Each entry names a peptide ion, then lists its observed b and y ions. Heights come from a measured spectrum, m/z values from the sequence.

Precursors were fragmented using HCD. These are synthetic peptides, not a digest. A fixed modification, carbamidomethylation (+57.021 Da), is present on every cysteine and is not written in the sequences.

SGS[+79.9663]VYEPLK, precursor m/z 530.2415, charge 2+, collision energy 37
145.06 Th / 30 b2+
147.11 Th / 460 y1+
260.20 Th / 130 y2+
312.06 Th / 70 b3+
357.25 Th / 999 y3+
486.29 Th / 100 y4+
649.36 Th / 480 y5+
748.42 Th / 170 y6+

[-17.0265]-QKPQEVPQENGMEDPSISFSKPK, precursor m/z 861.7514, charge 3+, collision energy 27
147.11 Th / 40 y1+
240.13 Th / 130 b2+
244.17 Th / 200 y2+
337.19 Th / 20 b3+
372.26 Th / 40 y3+
403.74 Th / 10 y7++
459.29 Th / 70 y4+
465.25 Th / 40 b4+
495.78 Th / 589 y9++
524.26 Th / 20 b9++
553.30 Th / 80 y10++
581.28 Th / 20 b10++
594.29 Th / 150 b5+
606.36 Th / 80 y5+
609.79 Th / 280 b11++
617.82 Th / 50 y11++
683.34 Th / 20 y12++
693.36 Th / 999 b6+
711.85 Th / 50 y13++
768.87 Th / 50 y14++
790.41 Th / 30 b7+
806.48 Th / 80 y7+
833.39 Th / 30 y15++
893.51 Th / 100 y8+
918.47 Th / 100 b8+
945.95 Th / 420 y17++
990.56 Th / 599 y9+
995.48 Th / 50 y18++
1047.51 Th / 90 b9+
1060.00 Th / 20 y19++
1105.59 Th / 210 y10+
1161.55 Th / 50 b10+
1172.56 Th / 50 y21++
1218.57 Th / 150 b11+
1234.63 Th / 190 y11+
1349.62 Th / 20 b12+
1365.67 Th / 40 y12+
1422.69 Th / 40 y13+
1478.66 Th / 30 b13+
1536.74 Th / 20 y14+
1593.68 Th / 120 b14+

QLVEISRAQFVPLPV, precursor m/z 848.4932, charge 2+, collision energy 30
215.14 Th / 999 y2+
242.15 Th / 50 b2+
328.22 Th / 20 y3+
341.22 Th / 30 b3+
425.28 Th / 110 y4+
470.26 Th / 20 b4+
513.29 Th / 40 b9++
524.34 Th / 20 y5+
586.82 Th / 80 b10++
636.36 Th / 40 b11++
684.89 Th / 10 b12++
826.48 Th / 10 b7+
1025.57 Th / 30 b9+
1113.64 Th / 20 y10+
1172.64 Th / 70 b10+
1226.73 Th / 30 y11+
1271.71 Th / 280 b11+
1355.77 Th / 30 y12+
1454.84 Th / 60 y13+
1481.85 Th / 170 b13+

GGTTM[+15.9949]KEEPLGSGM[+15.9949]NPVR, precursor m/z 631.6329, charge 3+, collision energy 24
175.12 Th / 50 y1+
216.10 Th / 40 b3+
316.66 Th / 20 y5++
345.17 Th / 40 y6++
361.16 Th / 10 b7++
371.24 Th / 110 y3+
388.69 Th / 110 y7++
417.20 Th / 160 y8++
425.68 Th / 80 b8++
464.18 Th / 20 b5+
473.74 Th / 20 y9++
474.21 Th / 440 b9++
485.28 Th / 110 y4+
522.27 Th / 659 y10++
530.75 Th / 190 b10++
559.26 Th / 130 b11++
586.79 Th / 20 y11++
592.28 Th / 20 b6+
602.78 Th / 80 b12++
631.29 Th / 260 b13++
632.32 Th / 180 y5+
689.34 Th / 240 y6+
704.81 Th / 20 b14++
715.36 Th / 40 y13++
721.32 Th / 70 b7+
761.83 Th / 20 b15++
776.37 Th / 250 y7+
788.88 Th / 80 y14++
833.39 Th / 999 y8+
839.40 Th / 80 y15++
850.36 Th / 490 b8+
859.89 Th / 10 b17++
889.92 Th / 10 y16++
918.43 Th / 50 y17++
946.48 Th / 100 y9+
1043.53 Th / 80 y10+
1060.50 Th / 110 b10+
1117.52 Th / 50 b11+
1204.55 Th / 20 b12+

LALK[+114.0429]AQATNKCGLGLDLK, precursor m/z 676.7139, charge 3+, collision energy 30
147.11 Th / 300 y1+
185.13 Th / 500 b2+
260.20 Th / 609 y2+
298.21 Th / 70 b3+
375.22 Th / 130 y3+
502.28 Th / 70 y9++
540.35 Th / 120 b4+
545.33 Th / 160 y5+
559.31 Th / 80 y10++
609.83 Th / 70 y11++
611.39 Th / 60 b5+
645.35 Th / 180 y12++
709.38 Th / 190 y13++
715.43 Th / 220 y7+
739.45 Th / 50 b6+
744.90 Th / 999 y14++
865.96 Th / 799 y15++
875.47 Th / 350 y8+
884.97 Th / 130 b16++
922.51 Th / 759 y16++
958.03 Th / 380 y17++
1003.56 Th / 80 y9+
1117.60 Th / 100 y10+
1218.65 Th / 60 y11+
1289.69 Th / 60 y12+
1488.78 Th / 60 y14+

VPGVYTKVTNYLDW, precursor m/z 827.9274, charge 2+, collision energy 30
197.13 Th / 220 b2+
205.10 Th / 649 y1+
254.15 Th / 739 b3+
320.12 Th / 999 y2+
353.22 Th / 320 b4+
433.21 Th / 80 y3+
473.27 Th / 20 b9++
516.28 Th / 150 b5+
530.30 Th / 20 b10++
611.83 Th / 120 b11++
617.33 Th / 60 b6+
668.37 Th / 80 b12++
725.88 Th / 250 b13++
745.42 Th / 190 b7+
778.39 Th / 200 y13++
811.36 Th / 30 y6+
844.49 Th / 140 b8+
945.54 Th / 70 b9+
1038.53 Th / 70 y8+
1059.58 Th / 90 b10+
1139.57 Th / 90 y9+
1222.65 Th / 120 b11+
1302.64 Th / 160 y10+
1335.73 Th / 90 b12+
1450.76 Th / 60 b13+
1458.73 Th / 100 y12+

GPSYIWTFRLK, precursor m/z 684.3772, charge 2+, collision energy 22
147.11 Th / 130 y1+
155.08 Th / 60 b2+
242.11 Th / 120 b3+
260.20 Th / 100 y2+
405.18 Th / 180 b4+
416.30 Th / 100 y3+
482.29 Th / 30 y7++
518.26 Th / 340 b5+
554.78 Th / 80 b9++
563.37 Th / 130 y4+
563.82 Th / 170 y8++
607.34 Th / 110 y9++
611.32 Th / 90 b10++
655.87 Th / 90 y10++
664.41 Th / 390 y5+
704.34 Th / 160 b6+
805.39 Th / 60 b7+
850.49 Th / 999 y6+
952.46 Th / 20 b8+
963.58 Th / 340 y7+
1108.56 Th / 110 b9+
1126.64 Th / 70 y8+
1213.67 Th / 90 y9+
1221.64 Th / 90 b10+

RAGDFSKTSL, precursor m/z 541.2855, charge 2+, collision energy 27
132.10 Th / 50 y1+
219.13 Th / 310 y2+
320.18 Th / 230 y3+
381.70 Th / 80 b7++
400.19 Th / 350 b4+
432.22 Th / 739 b8++
448.28 Th / 70 y4+
475.74 Th / 649 b9++
535.31 Th / 40 y5+
547.26 Th / 200 b5+
634.29 Th / 470 b6+
682.38 Th / 150 y6+
762.39 Th / 999 b7+
863.44 Th / 160 b8+
925.46 Th / 20 y9+

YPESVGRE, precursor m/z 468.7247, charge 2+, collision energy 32
261.12 Th / 90 b2+
361.18 Th / 140 y3+
387.19 Th / 999 y7++
390.17 Th / 30 b3+
395.20 Th / 10 b7++
460.25 Th / 100 y4+
477.20 Th / 10 b4+
547.28 Th / 769 y5+
676.33 Th / 789 y6+
773.38 Th / 460 y7+

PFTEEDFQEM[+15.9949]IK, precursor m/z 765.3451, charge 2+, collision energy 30
147.11 Th / 116 y1+
245.13 Th / 813 b2+
260.20 Th / 93 y2+
346.18 Th / 337 b3+
407.23 Th / 174 y3+
475.22 Th / 139 b4+
536.27 Th / 186 y4+
604.26 Th / 128 b5+
643.28 Th / 35 y10++
664.33 Th / 128 y5+
716.82 Th / 35 y11++
719.29 Th / 163 b6+
811.40 Th / 302 y6+
866.36 Th / 46 b7+
926.43 Th / 372 y7+
994.42 Th / 70 b8+
1055.47 Th / 418 y8+
1123.46 Th / 58 b9+
1184.51 Th / 372 y9+
1270.49 Th / 46 b10+
1285.56 Th / 999 y10+
1432.63 Th / 256 y11+

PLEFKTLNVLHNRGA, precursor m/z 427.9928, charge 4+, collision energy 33
211.14 Th / 280 b2+
277.64 Th / 260 y5++
303.18 Th / 50 y3+
334.19 Th / 130 y6++
340.19 Th / 310 b3+
358.70 Th / 20 b6++
383.72 Th / 70 y7++
417.22 Th / 470 y4+
440.74 Th / 230 y8++
457.26 Th / 70 y12+++
472.27 Th / 20 b8++
487.26 Th / 90 b4+
497.28 Th / 200 y9++
500.28 Th / 20 y13+++
521.80 Th / 20 b9++
537.97 Th / 70 y14+++
547.81 Th / 240 y10++
554.28 Th / 999 y5+
611.85 Th / 140 y11++
615.35 Th / 30 b5+
667.36 Th / 480 y6+
685.39 Th / 90 y12++
749.91 Th / 30 y13++
766.43 Th / 110 y7+
880.47 Th / 180 y8+
943.52 Th / 20 b8+
993.56 Th / 40 y9+
1094.61 Th / 50 y10+

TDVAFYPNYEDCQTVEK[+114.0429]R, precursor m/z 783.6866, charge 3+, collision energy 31
175.12 Th / 100 y1+
217.08 Th / 480 b2+
316.15 Th / 380 b3+
387.19 Th / 180 b4+
417.26 Th / 160 y2+
517.76 Th / 10 y7++
534.26 Th / 70 b5+
546.30 Th / 210 y3+
575.27 Th / 10 y8++
639.79 Th / 10 y9++
645.37 Th / 130 y4+
697.32 Th / 30 b6+
721.32 Th / 60 y10++
746.42 Th / 190 y5+
778.34 Th / 50 y11++
826.87 Th / 999 y12++
874.47 Th / 90 y6+
908.41 Th / 360 b8+
981.94 Th / 20 y14++
1017.45 Th / 30 y15++
1034.50 Th / 140 y7+
1149.53 Th / 170 y8+
1278.57 Th / 120 y9+
1441.64 Th / 70 y10+
1555.68 Th / 40 y11+
1652.73 Th / 80 y12+

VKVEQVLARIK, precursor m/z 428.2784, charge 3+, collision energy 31
147.11 Th / 240 y1+
228.17 Th / 160 b2+
244.17 Th / 150 y4++
260.20 Th / 60 y2+
292.67 Th / 80 b5++
300.71 Th / 150 y5++
327.24 Th / 60 b3+
342.21 Th / 10 b6++
350.25 Th / 50 y6++
414.28 Th / 100 y7++
416.30 Th / 110 y3+
478.80 Th / 230 y8++
487.34 Th / 939 y4+
512.32 Th / 60 b9++
528.33 Th / 789 y9++
584.34 Th / 320 b5+
592.38 Th / 629 y10++
600.42 Th / 999 y5+
683.41 Th / 160 b6+
699.49 Th / 270 y6+
827.55 Th / 150 y7+
956.59 Th / 80 y8+
1055.66 Th / 20 y9+

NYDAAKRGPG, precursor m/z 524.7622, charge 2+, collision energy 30
173.09 Th / 200 y2+
230.11 Th / 120 y3+
278.11 Th / 390 b2+
386.21 Th / 629 y4+
393.14 Th / 180 b3+
467.74 Th / 500 y9++
514.31 Th / 160 y5+
585.35 Th / 360 y6+
656.38 Th / 350 y7+
771.41 Th / 999 y8+
876.43 Th / 130 b8+